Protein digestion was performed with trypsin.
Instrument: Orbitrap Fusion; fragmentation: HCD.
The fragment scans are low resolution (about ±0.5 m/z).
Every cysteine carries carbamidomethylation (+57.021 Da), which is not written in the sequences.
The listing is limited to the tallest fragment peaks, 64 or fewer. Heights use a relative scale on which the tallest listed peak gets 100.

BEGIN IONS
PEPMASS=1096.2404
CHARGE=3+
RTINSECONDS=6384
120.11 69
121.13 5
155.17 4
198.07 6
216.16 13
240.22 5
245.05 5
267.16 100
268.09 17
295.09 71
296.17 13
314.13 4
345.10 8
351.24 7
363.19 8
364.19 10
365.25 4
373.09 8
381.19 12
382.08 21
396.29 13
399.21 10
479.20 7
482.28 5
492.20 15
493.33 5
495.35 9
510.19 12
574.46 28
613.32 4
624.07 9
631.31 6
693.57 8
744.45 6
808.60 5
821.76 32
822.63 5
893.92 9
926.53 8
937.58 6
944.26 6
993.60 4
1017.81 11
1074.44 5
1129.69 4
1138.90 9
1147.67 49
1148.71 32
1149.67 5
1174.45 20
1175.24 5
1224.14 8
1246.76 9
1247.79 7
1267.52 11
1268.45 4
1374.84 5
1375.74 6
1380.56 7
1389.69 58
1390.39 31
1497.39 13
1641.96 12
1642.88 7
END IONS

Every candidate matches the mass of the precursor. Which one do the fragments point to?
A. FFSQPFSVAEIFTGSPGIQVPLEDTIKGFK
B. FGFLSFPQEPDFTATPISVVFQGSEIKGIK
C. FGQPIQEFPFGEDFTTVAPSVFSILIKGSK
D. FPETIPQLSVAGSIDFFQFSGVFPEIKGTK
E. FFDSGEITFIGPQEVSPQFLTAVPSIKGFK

It's A: FFSQPFSVAEIFTGSPGIQVPLEDTIKGFK. b and y ions matched in the spectrum: 27 for A, 1 for B, 1 for C, 3 for D and 5 for E.

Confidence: secure, 99%
Interpreted peaks: 267.16 is a2, 295.09 is b2, 120.11 is imm F, 1389.69 is y26++, 1147.67 is y10, 1148.71 is y10 isotope, 821.76 is y15++, 574.46 is y10++ or y5-H2O, 382.08 is b3, 1174.45 is y22++, 492.20 is b4-H2O, 1497.39 is b28++, 1641.96 is y15, 510.19 is b4, 1017.81 is y19++, 1267.52 is y24++, 364.19 is b3-H2O, 1138.90 is y21++, 893.92 is y17++, 1246.76 is y11, 693.57 is y6, 1224.14 is y23++, 926.53 is y26+++, 479.20 is y4, 1642.88 is y15 isotope, 351.24 is y3, 1247.79 is y11 isotope, 944.26 is y18++, 937.58 is y8, 744.45 is y13++, 1074.44 is y20++, 482.28 is a4, 240.22 is y4++, 493.33 is b4-H2O isotope, 808.60 is y7, 1374.84 is y12